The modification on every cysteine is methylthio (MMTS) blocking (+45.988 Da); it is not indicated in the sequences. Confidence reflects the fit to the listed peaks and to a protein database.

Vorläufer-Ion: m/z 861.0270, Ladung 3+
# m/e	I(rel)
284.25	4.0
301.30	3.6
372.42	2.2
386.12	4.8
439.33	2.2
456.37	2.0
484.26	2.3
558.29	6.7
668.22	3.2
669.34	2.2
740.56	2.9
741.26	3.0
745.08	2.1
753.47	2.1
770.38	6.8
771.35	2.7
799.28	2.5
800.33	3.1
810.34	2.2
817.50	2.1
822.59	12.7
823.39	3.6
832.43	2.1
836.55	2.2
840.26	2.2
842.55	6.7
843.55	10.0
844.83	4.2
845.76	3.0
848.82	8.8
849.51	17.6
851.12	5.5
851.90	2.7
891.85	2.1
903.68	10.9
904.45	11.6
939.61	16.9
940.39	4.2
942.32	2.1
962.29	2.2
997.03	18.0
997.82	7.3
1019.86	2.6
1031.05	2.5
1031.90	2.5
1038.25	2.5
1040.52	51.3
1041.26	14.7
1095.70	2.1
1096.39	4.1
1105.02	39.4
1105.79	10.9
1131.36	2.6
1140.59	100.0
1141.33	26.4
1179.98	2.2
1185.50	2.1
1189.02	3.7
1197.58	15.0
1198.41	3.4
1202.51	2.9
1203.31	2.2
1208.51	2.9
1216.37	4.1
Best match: WNAESDAYYTLCMTDPDAPSRK at M+1
How sure: tentative, 55%
Not ruled out: WN(+0.98)AESDAYYTLCMTDPDAPSRK - speculative, 30%
Deamidation and a 13C precursor both add about 1 Da.
Measured neutral mass: 2580.059 Da (M+1 peak)
Peaks accounted for (first sequence): b2 = 301.30; y5 = 558.29; y7 = 770.38; y7 isotope = 771.35; y14++ = 822.59; b14++ = 848.82; y15++ = 903.68; y16++ = 939.61; y17++ = 997.03; y18++ = 1040.52; y19++ = 1105.02; y20++ = 1140.59; y21++ = 1197.58

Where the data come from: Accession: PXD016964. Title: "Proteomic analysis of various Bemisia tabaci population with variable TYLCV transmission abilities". Species of origin: Bemisia tabaci. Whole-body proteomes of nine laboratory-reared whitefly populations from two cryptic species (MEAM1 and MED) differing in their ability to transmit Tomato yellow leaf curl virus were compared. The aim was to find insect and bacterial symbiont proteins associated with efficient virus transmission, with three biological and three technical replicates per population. Protein cleavage by trypsin. The instrument was LTQ Orbitrap Velos. Expect fragment mass errors of up to 0.5 m/z.